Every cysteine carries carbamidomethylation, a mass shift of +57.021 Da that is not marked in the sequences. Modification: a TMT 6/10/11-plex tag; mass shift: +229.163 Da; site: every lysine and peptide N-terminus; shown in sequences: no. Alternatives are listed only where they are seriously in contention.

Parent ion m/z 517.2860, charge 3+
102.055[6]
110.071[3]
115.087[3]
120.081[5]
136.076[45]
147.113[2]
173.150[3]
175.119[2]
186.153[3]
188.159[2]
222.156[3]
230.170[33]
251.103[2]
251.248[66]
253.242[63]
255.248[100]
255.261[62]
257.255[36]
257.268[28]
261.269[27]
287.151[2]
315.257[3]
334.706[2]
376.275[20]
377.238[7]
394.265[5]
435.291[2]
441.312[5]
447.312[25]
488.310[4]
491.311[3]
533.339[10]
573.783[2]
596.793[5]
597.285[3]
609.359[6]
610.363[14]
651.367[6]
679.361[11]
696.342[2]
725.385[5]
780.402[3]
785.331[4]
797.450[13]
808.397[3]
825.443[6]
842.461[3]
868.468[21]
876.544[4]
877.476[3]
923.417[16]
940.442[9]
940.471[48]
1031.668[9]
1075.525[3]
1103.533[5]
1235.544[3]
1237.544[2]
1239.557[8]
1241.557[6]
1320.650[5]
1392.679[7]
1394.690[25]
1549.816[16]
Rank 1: FRYEDYAK
Match confidence: 99%
Also possible: none
Elemental formula: C67[13C]8H110N14[15N]2O19; Precursor error: +1.3 ppm; Intensity explained: 26%; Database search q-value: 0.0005; Measured neutral mass: 1548.836 Da
Assigned peaks:
- 376.275: y1
- 447.312: y2
- 377.238: b1
- 533.339: b2
- 825.443: b4
- 940.471: b5
- 1103.533: b6
- 797.450: a4
- 102.055: Imm-E
- 120.081: Imm-F
- 136.076: Imm-Y
- 230.170: tag ion

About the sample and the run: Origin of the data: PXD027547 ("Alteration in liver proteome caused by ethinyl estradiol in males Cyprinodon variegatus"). Biological source: Cyprinodon variegatus. Digestion enzyme: trypsin. The mass spectrometer was LTQ Orbitrap Elite.